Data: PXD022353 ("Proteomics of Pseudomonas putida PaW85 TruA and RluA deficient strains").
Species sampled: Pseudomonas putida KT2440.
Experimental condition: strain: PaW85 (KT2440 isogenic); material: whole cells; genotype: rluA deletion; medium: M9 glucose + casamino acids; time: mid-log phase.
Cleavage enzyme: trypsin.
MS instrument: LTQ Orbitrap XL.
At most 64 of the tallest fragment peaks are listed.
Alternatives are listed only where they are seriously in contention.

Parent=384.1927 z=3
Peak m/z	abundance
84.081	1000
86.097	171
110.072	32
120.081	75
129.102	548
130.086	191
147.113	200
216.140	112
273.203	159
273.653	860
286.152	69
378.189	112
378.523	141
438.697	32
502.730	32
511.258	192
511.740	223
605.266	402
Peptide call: ERFGDDRQK
Match probability: 99%
Mods: none | Mass error: +3.1 ppm | Matched intensity: 87% | Backbone bonds with an ion: 6 of 8 | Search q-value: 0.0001 | Protein match: Membrane protein insertase YidC (yidC, P0A140) | Position in protein: 412-420 | Protein's organism: Pseudomonas putida | Neutral mass: 1149.556 Da | Order not shown by the fragments: F3-D5
Ions assigned: 84.08 (immonium K-NH3), 273.65 (y4²⁺), 129.10 (y1-H2O), 605.27 (b5), 147.11 (y1), 511.26 (y8²⁺), 130.09 (y1-NH3), 378.52 (precursor-H2O³⁺ iso1), 216.14 (y3²⁺), 378.19 (precursor-H2O³⁺), 120.08 (immonium F), 286.15 (b2), 502.73 (b8²⁺), 438.70 (b7²⁺)